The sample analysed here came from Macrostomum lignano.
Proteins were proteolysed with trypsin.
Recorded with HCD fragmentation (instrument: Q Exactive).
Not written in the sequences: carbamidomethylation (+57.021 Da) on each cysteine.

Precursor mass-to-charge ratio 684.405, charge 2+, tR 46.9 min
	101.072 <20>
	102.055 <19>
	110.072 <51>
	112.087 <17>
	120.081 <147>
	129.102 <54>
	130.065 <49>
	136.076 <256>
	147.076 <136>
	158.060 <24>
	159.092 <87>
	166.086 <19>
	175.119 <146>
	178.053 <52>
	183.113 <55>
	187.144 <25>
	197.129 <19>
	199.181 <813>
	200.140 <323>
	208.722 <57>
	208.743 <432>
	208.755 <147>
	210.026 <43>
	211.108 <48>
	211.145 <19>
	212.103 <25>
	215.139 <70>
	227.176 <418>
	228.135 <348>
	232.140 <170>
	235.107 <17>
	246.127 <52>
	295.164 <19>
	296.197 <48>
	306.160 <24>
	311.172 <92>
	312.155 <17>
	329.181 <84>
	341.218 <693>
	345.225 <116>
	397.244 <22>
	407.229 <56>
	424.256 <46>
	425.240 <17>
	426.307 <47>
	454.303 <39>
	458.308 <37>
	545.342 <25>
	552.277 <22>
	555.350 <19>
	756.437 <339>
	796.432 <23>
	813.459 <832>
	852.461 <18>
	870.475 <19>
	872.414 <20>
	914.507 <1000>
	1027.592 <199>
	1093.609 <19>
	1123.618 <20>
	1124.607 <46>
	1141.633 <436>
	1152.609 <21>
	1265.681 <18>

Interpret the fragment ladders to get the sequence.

Precursor neutral mass is 1366.795 Da (m/z 684.405, charge state 2+).

In the y series, reading runs from the C-terminus and begins at water plus a proton (19.018):
y1 175.119: +156.101 = R
y2 232.140: +57.021 = G
y3 345.225: +113.085 = L/I
y4 458.308: +113.083 = L/I
y5 545.342: +87.034 = S
y7 756.437: +211.095 = maybe N + P; order not shown
y8 813.459: +57.022 = G
y9 914.507: +101.048 = T
y10 1027.592: +113.085 = L/I
y11 1141.633: +114.041 = N
Last y ion to MH+: 226.17 = a mass that would fit L/I + L/I

b series (read from the N-terminus; start 1.007, a proton):
b2 227.176: +226.169 = a mass that would fit L/I + L/I
b3 341.218: +114.042 = N
b4 454.303: +113.085 = L/I
b5 555.350: +101.047 = T

Sequence with mass gaps: [226.169]NLTG[211.095]SLLGR. Any L could be I.

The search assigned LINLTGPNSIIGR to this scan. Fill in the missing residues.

LI accounts for the 226.169 gap (calc. 226.168).
PN accounts for the 211.095 gap (calc. 211.096).
Calculated mass 1366.793 Da; observed 1366.795 Da.

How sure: 0.99
Peak assignments:
mz,ion
175.119,y1
232.140,y2
345.225,y3
458.308,y4
545.342,y5
756.437,y7
813.459,y8
407.229,y8^2+
914.507,y9
1027.592,y10
1141.633,y11
227.176,b2
341.218,b3
454.303,b4
555.350,b5
796.432,y8-17
1123.618,y11-18
1124.607,y11-17
199.181,a2
426.307,a4
187.144,int LT-28
197.129,int LT-18
200.140,int IN-28
212.103,int PN
215.139,int LT
228.135,int IN
311.172,int NLT-18
329.181,int NLT
112.087,immonium R-17